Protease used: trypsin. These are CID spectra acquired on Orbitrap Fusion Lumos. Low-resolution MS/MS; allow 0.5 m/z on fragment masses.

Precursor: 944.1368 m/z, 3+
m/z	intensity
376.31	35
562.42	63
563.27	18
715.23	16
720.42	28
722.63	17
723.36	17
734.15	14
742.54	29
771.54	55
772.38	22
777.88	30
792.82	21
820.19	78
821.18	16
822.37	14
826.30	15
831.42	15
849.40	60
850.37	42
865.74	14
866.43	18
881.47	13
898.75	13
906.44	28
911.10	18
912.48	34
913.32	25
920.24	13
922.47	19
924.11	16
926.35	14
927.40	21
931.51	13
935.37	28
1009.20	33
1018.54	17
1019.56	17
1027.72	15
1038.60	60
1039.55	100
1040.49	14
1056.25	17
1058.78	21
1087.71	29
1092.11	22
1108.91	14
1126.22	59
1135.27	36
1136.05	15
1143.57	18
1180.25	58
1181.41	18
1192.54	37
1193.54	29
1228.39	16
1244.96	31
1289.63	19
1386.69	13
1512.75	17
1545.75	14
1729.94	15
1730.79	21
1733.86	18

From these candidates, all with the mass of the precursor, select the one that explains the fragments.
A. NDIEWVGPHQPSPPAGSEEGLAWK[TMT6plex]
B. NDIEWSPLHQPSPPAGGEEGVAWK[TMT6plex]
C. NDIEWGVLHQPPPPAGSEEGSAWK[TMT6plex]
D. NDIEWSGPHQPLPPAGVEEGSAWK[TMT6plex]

The answer is NDIEWGVLHQPPPPAGSEEGSAWK[TMT6plex], option C. A count of matched b and y ions gives 9 for A, 7 for B, 24 for C and 14 for D.

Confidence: very high, 99%
Peaks accounted for:
376.31 y(1)
562.42 y(2)
563.27 y(2) iso1
715.23 b(6)
720.42 y(4)
723.36 y(12)^2+
742.54 b(13)^2+
771.54 y(13)^2+
820.19 y(14)^2+
826.30 b(15)^2+
898.75 b(17)^2+
906.44 y(6)
927.40 b(8)
1009.20 y(17)^2+
1018.54 y(7)-NH3 or b(19)-H2O^2+
1027.72 b(19)^2+
1056.25 b(20)^2+
1058.78 y(18)^2+
1126.22 b(22)-H2O^2+
1135.27 b(22)^2+
1180.25 y(20)^2+
1192.54 b(10)
1193.54 b(10) iso1
1228.39 b(23)^2+
1244.96 y(21)^2+
1289.63 b(11)
1386.69 b(12)